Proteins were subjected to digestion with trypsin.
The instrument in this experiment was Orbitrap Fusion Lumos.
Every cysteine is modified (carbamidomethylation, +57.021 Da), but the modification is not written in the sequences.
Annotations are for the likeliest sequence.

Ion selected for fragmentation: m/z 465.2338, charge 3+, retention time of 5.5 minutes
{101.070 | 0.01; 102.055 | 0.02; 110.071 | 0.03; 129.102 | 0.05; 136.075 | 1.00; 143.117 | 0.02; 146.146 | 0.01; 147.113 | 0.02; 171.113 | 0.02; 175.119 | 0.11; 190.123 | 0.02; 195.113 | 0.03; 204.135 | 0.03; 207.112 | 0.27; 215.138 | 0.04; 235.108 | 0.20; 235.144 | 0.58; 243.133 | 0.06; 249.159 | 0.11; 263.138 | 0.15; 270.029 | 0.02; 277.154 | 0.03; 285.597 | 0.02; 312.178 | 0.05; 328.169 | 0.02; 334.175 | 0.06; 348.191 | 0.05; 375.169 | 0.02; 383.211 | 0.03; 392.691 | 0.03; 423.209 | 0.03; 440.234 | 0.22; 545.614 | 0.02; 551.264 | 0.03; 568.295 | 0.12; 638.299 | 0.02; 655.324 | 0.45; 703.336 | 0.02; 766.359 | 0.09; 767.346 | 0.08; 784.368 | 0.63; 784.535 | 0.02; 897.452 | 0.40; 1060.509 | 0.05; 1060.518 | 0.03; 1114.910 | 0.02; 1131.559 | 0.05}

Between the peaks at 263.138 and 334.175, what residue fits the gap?
Gap of 71.037 observed, consistent with residue mass 71.037 for alanine (A).

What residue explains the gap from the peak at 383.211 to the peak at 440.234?
The gap amounts to 57.023; the matching residue is glycine (G) at residue mass 57.021.

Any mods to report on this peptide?
No, none to report.

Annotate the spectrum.
Imm-Q: 101.07
Imm-E: 102.06
Imm-H: 110.07
Imm-Y: 136.08
int(VA-CO): 143.12
int(VA): 171.11
y1: 175.12
int(AY-CO): 207.11
int(IE-CO): 215.14
int(AY): 235.11
a2: 235.14
int(IE): 243.13
int(YI-CO): 249.16
b2: 263.14
int(YI): 277.15
y2: 312.18
y6++: 328.17
b3: 334.18
int(AYI): 348.19
y3: 383.21
y7++: 392.69
y4-NH3: 423.21
y4: 440.23
y5-NH3: 551.26
y5: 568.30
y6-NH3: 638.30
y6: 655.32
y7-H2O: 766.36
y7-NH3: 767.35
y7: 784.37
y8: 897.45
y9: 1060.52
y10: 1131.56

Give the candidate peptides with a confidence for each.
YVAYIESQGAHR
Confidence: very high

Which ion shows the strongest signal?
Peak at m/z 136.075, assigned Imm-Y: the immonium ion of tyrosine.

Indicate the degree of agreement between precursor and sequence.
Error +0.7 ppm vs. calculated m/z 465.2335.

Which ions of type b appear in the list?
b2 and b3.